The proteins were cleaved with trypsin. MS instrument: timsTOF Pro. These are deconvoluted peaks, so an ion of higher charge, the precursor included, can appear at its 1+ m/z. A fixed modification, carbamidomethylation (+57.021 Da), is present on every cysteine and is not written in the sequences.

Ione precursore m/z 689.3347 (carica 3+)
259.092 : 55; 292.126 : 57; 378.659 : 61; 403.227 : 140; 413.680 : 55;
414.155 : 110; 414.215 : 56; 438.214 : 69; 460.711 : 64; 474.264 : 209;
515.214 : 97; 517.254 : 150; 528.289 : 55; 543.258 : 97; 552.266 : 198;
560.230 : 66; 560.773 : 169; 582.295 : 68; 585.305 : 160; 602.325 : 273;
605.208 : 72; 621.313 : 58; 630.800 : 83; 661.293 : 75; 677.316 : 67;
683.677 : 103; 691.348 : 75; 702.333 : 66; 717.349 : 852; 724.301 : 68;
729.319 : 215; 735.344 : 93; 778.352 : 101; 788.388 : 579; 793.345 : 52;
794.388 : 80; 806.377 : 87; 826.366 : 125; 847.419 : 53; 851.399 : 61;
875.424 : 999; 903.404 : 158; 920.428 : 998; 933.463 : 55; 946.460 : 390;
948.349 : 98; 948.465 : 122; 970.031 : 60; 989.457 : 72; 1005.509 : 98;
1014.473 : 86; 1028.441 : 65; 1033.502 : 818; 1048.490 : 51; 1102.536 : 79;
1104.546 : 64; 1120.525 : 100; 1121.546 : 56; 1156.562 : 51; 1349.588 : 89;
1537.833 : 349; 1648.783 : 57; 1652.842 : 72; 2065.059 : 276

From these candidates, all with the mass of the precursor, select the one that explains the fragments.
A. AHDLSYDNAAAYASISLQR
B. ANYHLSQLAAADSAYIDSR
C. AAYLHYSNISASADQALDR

(C)

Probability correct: 99%
Marked peaks:
403.227  y3+
438.214  y8++
460.711  b8++
474.264  y4+
517.254  b9++
552.266  b10-NH3++
560.773  b10++
585.305  y5-NH3+
602.325  y5+
630.800  y12++
717.349  y6+
788.388  y7+
806.377  b7+
875.424  y8+
903.404  b8-NH3+
920.428  b8+
946.460  y9+
989.457  y18-NH3++
1005.509  a9+
1033.502  b9+
1102.536  b10-H2O+
1120.525  b10+